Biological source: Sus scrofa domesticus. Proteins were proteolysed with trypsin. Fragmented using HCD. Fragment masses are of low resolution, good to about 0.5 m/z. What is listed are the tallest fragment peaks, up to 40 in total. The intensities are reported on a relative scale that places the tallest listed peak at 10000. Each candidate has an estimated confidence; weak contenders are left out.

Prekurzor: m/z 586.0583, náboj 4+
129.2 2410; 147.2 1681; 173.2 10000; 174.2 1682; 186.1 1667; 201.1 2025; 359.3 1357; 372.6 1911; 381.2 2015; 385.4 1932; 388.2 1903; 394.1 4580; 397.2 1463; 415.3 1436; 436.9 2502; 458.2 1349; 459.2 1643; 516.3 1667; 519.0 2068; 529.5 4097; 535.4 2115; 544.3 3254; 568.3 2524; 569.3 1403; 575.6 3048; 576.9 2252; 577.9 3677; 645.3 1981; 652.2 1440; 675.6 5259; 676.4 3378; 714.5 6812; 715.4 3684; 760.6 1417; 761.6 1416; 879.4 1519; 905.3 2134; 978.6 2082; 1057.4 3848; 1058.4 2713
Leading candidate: SLGKFC[Carbamidomethyl]EGLSILNRGSSGMTVK - confident
Formula: C99H169N29O32S2
Theoretical neutral mass: 2340.1930 Da
Mass error: +4.7 ppm
Matched intensity: 42%
Neutral mass: 2340.204 Da
Stretches of unproven order: S1-L2, G3-K4, C6-E7, S10-I11, N13-S17, G18-V21
Interpreted peaks:
| m/z | ion |
|---|---|
| 173.2 | a2 |
| 714.5 | y20+++ |
| 675.6 | y13++ |
| 575.6 | y11++ |
| 129.2 | y1-H2O |
| 905.3 | y17++ |
| 535.4 | y5 |
| 978.6 | y18++ |
| 519.0 | y10++ |
| 201.1 | b2 |
| 147.2 | y1 |
| 516.3 | b5-NH3 |
| 879.4 | b8 |
| 760.6 | y15++ |